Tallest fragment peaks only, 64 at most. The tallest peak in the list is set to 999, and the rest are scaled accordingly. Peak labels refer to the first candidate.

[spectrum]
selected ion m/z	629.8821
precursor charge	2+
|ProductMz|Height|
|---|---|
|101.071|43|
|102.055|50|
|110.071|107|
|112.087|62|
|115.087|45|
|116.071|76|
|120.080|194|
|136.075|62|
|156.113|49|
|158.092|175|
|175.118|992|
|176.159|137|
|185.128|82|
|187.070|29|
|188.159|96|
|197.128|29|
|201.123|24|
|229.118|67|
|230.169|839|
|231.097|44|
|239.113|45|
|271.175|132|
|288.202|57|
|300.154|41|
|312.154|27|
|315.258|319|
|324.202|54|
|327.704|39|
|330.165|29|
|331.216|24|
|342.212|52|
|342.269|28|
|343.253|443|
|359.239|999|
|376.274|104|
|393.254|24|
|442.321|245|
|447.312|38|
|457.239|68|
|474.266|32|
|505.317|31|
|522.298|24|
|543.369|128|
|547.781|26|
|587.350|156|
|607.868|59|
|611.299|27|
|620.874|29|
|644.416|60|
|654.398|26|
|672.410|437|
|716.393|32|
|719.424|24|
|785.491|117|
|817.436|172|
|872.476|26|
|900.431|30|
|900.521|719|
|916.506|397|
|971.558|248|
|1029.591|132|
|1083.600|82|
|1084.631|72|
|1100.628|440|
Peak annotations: immonium E at 102.055, immonium R-NH3 at 112.087, y1-NH3 at 158.092, y1 at 175.118, int. AL at 185.128, int. DA at 187.070, int. VT at 201.123, int. ID at 229.118, cleaved tag at 230.169, int. TE at 231.097, y2-NH3 at 271.175, y2 at 288.202, int. IDA at 300.154, int. VTE-H2O at 312.154, a1 at 315.258, int. VTE at 330.165, y3-NH3 at 342.212, b1 at 343.253, y3 at 359.239, b2 at 442.321, y4-NH3 at 457.239, y4 at 474.266, b3 at 543.369, y5 at 587.350, precursor-H2O^2 at 620.874, a4 at 644.416, b4-H2O at 654.398, b4 at 672.410, y6 at 716.393, b5 at 785.491, y7 at 817.436, b6 at 900.521, y8 at 916.506, b7 at 971.558, b8 at 1084.631
Possible peptides:
#1 [TMT6plex]-IVTEIDALR	very strong, 99%
PTMs: a TMT 6/10/11-plex tag on the N-terminus | Error: +0.1 ppm | Cleavages seen: 8 of 8 | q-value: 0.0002 | Taxon: Nematostella vectensis | Residues the ladder does not order: none

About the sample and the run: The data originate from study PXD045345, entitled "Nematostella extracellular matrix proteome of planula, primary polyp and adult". Organism(s): Nematostella vectensis. Sample conditions: material: decellularized mesoglea (extracellular matrix). Protease for the digest: trypsin. The spectra were recorded on Q Exactive.